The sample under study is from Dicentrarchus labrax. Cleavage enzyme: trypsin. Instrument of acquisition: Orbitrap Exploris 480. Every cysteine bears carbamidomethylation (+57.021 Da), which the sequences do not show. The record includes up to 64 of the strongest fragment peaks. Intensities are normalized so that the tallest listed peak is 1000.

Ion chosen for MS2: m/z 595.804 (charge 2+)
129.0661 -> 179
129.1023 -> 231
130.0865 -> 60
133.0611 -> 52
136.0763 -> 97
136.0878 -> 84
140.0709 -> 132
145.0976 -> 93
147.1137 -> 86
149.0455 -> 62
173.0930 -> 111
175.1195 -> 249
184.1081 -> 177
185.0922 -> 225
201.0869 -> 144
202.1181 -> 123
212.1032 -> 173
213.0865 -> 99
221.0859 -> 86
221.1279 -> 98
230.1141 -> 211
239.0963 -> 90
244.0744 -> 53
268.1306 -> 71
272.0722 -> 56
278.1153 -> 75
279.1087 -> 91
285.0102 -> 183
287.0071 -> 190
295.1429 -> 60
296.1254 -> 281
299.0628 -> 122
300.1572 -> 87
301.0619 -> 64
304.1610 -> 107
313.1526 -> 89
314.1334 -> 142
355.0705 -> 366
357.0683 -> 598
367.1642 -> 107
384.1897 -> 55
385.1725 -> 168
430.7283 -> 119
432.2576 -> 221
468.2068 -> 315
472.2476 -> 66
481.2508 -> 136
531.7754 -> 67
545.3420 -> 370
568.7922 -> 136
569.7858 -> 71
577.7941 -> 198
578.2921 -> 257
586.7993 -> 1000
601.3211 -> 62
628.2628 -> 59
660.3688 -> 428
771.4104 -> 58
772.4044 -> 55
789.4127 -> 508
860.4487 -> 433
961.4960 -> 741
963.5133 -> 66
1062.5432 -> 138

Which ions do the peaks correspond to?
175.1195 y1 +R, 304.1610 y2 +E, 432.2576 y3 +K, 545.3420 y4 +I, 660.3688 y5 +D, 789.4127 y6 +E, 860.4487 y7 +A, 430.7283 y7 2+, 961.4960 y8 +T, 481.2508 y8 2+, 1062.5432 y9 +T, 531.7754 y9 2+, 230.1141 b2 +QT, 472.2476 y8-H2O 2+, 212.1032 b2-H2O, 213.0865 b2-NH3, 313.1526 b3-H2O, 314.1334 b3-NH3, 384.1897 b4-H2O, 385.1725 b4-NH3, 628.2628 b6-H2O, 202.1181 a2, 586.7993 p-H2O 2+, 145.0976 int. TA-CO, 173.0930 int. TA, 201.0869 int. AE

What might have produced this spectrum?
QTTAEDIKER - 99%

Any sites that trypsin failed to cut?
1 skipped, after K8.

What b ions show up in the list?
b2.

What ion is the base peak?
The peak at m/z 586.7993 comes from p-H2O 2+, that is, the whole peptide after loss of water.